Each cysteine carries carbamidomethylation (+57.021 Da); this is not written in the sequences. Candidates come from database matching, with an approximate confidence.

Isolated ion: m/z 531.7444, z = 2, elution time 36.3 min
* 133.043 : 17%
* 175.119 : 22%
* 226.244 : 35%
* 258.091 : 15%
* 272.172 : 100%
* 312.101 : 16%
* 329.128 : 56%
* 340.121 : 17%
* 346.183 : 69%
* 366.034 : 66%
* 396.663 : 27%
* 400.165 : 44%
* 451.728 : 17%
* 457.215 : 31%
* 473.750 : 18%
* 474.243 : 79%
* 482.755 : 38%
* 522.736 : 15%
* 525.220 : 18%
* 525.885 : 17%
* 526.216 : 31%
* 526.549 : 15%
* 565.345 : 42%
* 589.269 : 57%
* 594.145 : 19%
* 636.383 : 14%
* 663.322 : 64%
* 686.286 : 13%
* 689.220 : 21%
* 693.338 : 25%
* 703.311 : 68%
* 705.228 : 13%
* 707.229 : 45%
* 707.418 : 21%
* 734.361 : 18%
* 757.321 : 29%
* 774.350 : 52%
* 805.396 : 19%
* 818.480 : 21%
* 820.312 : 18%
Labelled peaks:
y2 272.172
y5 663.322
b3 329.128
b4 400.165
y5-H3PO4 565.345
precursor-H3PO4²⁺ 482.755
b7-H3PO4 693.338
y1 175.119
y7-H3PO4 707.418
y7 805.396
y6 734.361
y8²⁺ 451.728
a1 133.043
precursor-H2O²⁺ 522.736
b2 258.091
y6-H3PO4 636.383
ID: CPAAPLT[+79.9663]PR, 0.99
Modifications: phosphorylation on T7; Intensity explained: 40%; Cleavages seen: 6 of 8; Precursor neutral mass: 1061.474 Da; Order taken from the database: P5-T7

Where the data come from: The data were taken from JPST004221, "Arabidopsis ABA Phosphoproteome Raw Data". The sample material stems from Arabidopsis thaliana. Recorded for this sample: strain: Col-0; genotype: wild type; material: root; treatment: abscisic acid (ABA); dose: 50 µM; time: 0 min; extract: phosphopeptide enrichment (HAMMOC). Cleaved with trypsin. Peptides were fragmented with HCD and the spectra were recorded on Q Exactive.